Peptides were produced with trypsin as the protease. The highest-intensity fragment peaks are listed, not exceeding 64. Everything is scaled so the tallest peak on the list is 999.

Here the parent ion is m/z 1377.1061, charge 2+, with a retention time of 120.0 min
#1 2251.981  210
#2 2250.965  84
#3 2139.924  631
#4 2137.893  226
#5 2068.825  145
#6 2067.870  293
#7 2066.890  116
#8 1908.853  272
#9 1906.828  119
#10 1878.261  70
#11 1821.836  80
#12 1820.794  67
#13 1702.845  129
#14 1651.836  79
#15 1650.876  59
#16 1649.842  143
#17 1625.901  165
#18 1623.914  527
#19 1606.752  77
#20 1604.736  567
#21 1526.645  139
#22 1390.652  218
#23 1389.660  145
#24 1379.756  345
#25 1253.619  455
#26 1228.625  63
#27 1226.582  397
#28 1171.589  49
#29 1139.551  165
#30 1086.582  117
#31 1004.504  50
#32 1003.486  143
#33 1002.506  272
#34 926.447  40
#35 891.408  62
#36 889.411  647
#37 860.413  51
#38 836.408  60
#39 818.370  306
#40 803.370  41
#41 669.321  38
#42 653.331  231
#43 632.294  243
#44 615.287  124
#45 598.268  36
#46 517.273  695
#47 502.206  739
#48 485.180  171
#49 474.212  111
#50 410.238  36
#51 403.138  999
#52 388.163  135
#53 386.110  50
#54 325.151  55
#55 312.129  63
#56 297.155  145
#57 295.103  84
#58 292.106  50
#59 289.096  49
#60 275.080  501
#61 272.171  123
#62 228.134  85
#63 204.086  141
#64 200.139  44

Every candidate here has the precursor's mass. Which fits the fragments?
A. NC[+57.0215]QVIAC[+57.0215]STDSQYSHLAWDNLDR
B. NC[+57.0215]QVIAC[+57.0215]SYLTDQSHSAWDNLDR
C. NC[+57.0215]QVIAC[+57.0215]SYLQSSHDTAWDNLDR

NC[+57.0215]QVIAC[+57.0215]STDSQYSHLAWDNLDR (A). A count of matched b and y ions gives 16 for A, 11 for B and 11 for C.

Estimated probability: 0.99
Fragment ions: y4 at 517.273; y5 at 632.294; y6 at 818.370; y7 at 889.411; y8 at 1002.506; y9 at 1139.551; y10 at 1226.582; y11 at 1389.660; y13 at 1604.736; y15 at 1820.794; y17 at 2067.870; y19 at 2251.981; b2 at 275.080; b3 at 403.138; b4 at 502.206; b5 at 615.287; b3-NH3 at 386.110; b4-NH3 at 485.180; b5-NH3 at 598.268; a4 at 474.212; int QV-CO at 200.139; int QV at 228.134; int C[+57.0215]Q at 289.096; int C[+57.0215]QV at 388.163; y11 iso1 at 1390.652